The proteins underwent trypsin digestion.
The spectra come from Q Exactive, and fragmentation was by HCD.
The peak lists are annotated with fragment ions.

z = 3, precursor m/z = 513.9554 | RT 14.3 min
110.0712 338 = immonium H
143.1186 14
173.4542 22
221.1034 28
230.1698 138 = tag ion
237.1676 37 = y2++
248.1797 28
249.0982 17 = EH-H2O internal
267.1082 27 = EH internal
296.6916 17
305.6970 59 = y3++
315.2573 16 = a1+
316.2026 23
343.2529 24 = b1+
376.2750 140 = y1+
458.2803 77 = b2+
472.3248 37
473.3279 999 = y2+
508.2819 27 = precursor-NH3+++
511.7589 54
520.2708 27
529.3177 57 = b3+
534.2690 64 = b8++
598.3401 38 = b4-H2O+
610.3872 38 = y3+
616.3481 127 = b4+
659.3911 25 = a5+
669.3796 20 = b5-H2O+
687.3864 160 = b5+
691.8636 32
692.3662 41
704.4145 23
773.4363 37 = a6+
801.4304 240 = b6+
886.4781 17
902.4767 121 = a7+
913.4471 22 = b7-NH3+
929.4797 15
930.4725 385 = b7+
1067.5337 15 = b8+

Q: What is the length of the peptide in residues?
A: Residues: 10.

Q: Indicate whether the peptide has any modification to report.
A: Yes. Reportable: a TMT 6/10/11-plex tag on the N-terminus and a TMT 6/10/11-plex tag on K10.

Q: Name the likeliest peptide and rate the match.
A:
- (tmt)-IDASANEHPK(tmt) (firm)

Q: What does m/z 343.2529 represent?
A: The identity of the m/z 343.2529 peak is b1+: the first residue (I), charge 1+.

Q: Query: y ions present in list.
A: y1, y2 and y3.